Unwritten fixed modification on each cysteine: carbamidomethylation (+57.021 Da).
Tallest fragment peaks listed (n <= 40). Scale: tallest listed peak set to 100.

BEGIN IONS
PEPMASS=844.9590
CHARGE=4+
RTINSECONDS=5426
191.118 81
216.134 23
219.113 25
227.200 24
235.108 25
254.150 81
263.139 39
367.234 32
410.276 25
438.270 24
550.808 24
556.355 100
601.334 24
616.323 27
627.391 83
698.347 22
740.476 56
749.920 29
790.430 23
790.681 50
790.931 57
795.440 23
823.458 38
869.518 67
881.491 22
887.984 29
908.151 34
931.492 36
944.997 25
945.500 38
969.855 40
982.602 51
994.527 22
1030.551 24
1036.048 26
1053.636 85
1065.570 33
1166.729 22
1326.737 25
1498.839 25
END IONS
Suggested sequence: AFPGVLAYNVSKAAVDQFTACIALELAPKGVR
Est. probability: 0.90
Elemental formula: C154H246N40O43S
Calculated mass: 3375.8013 Da
Matched intensity: 78%
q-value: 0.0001
Protein: LD44221p (CG11005, Q8SX57)
Residues: 148-179
Protein's organism: Drosophila melanogaster
Residues whose order the peaks leave open: A1-F2, P3-L6, A7-K12, D16-Q17, T19-A20, P28-R32
Peaks accounted for:
y5+: 556.355
y10+: 1053.636
y6+: 627.391
int PGV: 254.150
a2+: 191.118
y8+: 869.518
y30++++ iso2: 790.931
y7+: 740.476
y9+: 982.602
y30++++ iso1: 790.681
y17++ iso1: 945.500
y15++: 823.458
y26+++: 931.492
y20++: 1065.570
int PGVL: 367.234
y14++: 749.920
y17++: 944.997
int AY: 235.108
y12+: 1326.737
y14+: 1498.839
b2+: 219.113
int LAPK: 410.276
int PGVLA: 438.270
int PGVLAY: 601.334
int SK: 216.134
y30++++: 790.430
y18++: 994.527
y11+: 1166.729

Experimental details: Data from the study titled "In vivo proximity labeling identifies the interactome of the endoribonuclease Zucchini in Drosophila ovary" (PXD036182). The sample was taken from Drosophila melanogaster. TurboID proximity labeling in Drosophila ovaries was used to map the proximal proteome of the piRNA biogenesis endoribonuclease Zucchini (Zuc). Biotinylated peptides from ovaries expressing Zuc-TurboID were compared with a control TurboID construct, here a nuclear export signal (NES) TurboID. Experimental condition: material: ovary; genotype: transgenic Zucchini-TurboID; treatment: bait: Zucchini-TurboID; extract: streptavidin-enriched biotinylated peptides. Peptides were produced with trypsin as the protease. Run on Orbitrap Eclipse, fragmented with HCD.